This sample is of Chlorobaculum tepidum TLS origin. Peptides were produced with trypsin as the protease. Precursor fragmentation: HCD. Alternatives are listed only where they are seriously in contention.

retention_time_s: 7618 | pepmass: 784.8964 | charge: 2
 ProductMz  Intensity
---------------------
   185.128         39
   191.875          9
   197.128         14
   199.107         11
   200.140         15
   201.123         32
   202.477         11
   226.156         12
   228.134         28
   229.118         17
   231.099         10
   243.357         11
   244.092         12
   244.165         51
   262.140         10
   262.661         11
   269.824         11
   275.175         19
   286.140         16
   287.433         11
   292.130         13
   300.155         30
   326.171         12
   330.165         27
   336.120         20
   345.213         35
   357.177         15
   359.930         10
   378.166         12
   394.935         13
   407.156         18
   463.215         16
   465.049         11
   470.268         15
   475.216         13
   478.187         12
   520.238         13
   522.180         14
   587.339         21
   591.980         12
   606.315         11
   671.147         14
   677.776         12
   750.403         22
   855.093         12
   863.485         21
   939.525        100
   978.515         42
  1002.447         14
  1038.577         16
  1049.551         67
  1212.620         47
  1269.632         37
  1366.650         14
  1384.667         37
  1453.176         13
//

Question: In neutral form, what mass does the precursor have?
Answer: Result 1567.778 Da; calc: (m/z − 1.00728) × 2.

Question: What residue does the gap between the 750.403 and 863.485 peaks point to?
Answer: The two peaks differ by 113.082; this matches leucine or isoleucine (L/I), residue mass 113.084.

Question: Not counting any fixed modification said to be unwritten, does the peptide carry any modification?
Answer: No, none to report.

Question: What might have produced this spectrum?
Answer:
1. ALDGYADLYLETPK, probability 99%

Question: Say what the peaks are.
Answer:
ion	m/z
b2	185.13
int(TP)	199.11
int(LD-CO)	201.12
y2-H2O	226.16
int(LD)	229.12
int(ET)	231.10
y2	244.17
int(LDG)	286.14
int(GYA)	292.13
b3	300.16
int(DGY)	336.12
y3	345.21
b4	357.18
int(DGYA)	407.16
int(YADL)	463.22
b5	520.24
y5	587.34
y6	750.40
y7	863.49
y8	978.52
y9	1049.55
y10	1212.62
y11	1269.63
y12-H2O	1366.65
y12	1384.67